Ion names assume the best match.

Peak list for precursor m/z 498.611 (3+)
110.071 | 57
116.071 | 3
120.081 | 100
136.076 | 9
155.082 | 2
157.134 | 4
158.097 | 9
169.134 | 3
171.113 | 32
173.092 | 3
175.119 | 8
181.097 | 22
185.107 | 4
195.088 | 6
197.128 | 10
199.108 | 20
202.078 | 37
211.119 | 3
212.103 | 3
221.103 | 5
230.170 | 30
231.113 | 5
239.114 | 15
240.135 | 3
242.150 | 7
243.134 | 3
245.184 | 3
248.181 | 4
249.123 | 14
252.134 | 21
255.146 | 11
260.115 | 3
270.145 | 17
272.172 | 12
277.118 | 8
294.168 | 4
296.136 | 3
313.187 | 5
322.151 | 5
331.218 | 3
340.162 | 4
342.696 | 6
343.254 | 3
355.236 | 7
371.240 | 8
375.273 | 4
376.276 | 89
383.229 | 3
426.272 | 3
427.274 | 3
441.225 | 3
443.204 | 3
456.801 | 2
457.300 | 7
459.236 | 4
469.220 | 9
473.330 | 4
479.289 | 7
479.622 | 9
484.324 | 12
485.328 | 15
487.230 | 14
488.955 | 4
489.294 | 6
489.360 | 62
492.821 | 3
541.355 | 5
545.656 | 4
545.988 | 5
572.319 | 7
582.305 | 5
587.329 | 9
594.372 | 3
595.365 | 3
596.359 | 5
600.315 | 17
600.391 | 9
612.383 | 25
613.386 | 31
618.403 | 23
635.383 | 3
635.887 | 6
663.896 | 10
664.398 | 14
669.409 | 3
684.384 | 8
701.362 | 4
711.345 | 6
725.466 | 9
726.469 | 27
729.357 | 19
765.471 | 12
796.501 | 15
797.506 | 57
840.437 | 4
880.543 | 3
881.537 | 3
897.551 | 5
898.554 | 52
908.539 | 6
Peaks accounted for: [(376.276, "y1 +K(tmt)"), (489.360, "y2 +I"), (245.184, "y2++"), (618.403, "y3 +E"), (765.471, "y4 +F"), (239.114, "b2 +HT"), (340.162, "b3 +T"), (487.230, "b4 +F"), (600.315, "b5 +L"), (729.357, "b6 +E"), (600.391, "y3-H2O"), (221.103, "b2-H2O"), (322.151, "b3-H2O"), (469.220, "b4-H2O"), (582.305, "b5-H2O"), (711.345, "b6-H2O"), (211.119, "a2"), (459.236, "a4"), (572.319, "a5"), (701.362, "a6"), (110.071, "imm H"), (120.081, "imm F"), (230.170, "tag ion")]
Top candidate: HTTFLEFEIK(tmt) (near certain)
Mods: a TMT 6/10/11-plex tag on K10; Chemical formula: C68[13C]4H109N14[15N]O19; Monoisotopic mass: 1492.8129 Da; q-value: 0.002; Neutral mass: 1492.811 Da

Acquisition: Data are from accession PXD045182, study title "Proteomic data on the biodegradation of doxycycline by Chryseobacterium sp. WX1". Sample species: Chryseobacterium sp. P567. A doxycycline-degrading bacterium, Chryseobacterium sp. WX1, was studied to understand the molecular basis of doxycycline degradation. Cells were grown in triplicate in degradation medium with or without doxycycline (50 mg/L) for 24 h, and proteomes were compared by TMT-labelled quantitative proteomics, with the pooled TMT sample fractionated into 14 runs. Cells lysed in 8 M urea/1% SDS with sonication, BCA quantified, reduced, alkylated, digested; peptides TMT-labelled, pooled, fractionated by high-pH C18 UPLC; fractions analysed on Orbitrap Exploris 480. The sample: strain: WX1; material: cells; time: 24 h; medium: doxycycline degradation medium. Digestion enzyme: trypsin. The peptide ions were fragmented by HCD; the mass spectrometer was Orbitrap Exploris 480.